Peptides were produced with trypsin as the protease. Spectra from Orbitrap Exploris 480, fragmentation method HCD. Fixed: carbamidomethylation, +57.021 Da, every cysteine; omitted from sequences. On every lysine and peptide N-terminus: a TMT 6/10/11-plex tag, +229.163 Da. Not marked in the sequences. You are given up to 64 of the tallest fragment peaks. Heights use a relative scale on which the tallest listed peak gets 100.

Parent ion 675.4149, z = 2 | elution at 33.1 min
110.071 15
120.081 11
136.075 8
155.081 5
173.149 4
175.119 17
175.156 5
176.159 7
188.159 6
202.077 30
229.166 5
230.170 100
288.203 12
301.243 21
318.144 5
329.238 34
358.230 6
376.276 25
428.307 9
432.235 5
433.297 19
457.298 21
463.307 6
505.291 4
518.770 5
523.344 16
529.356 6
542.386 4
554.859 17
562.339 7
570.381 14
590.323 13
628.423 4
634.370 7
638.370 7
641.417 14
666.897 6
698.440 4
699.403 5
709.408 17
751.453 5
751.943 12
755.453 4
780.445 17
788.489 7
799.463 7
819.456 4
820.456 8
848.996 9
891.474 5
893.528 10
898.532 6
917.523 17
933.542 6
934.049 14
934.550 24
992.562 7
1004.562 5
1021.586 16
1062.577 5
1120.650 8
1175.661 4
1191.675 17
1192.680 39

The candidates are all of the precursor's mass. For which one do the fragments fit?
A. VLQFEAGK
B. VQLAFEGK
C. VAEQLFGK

B (VQLAFEGK).

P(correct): 99%
Fragment ions: 376.276 [y1+ +K] | 433.297 [y2+ +G] | 562.339 [y3+ +E] | 709.408 [y4+ +F] | 780.445 [y5+ +A] | 893.528 [y6+ +L] | 1021.586 [y7+ +Q] | 329.238 [b1+ +V] | 457.298 [b2+ +Q] | 570.381 [b3+ +L] | 641.417 [b4+ +A] | 788.489 [b5+ +F] | 917.523 [b6+ +E] | 1004.562 [y7-NH3+] | 301.243 [a1+] | 542.386 [a3+] | 666.897 [prec-NH3++] | 120.081 [Imm-F] | 230.170 [tag ion]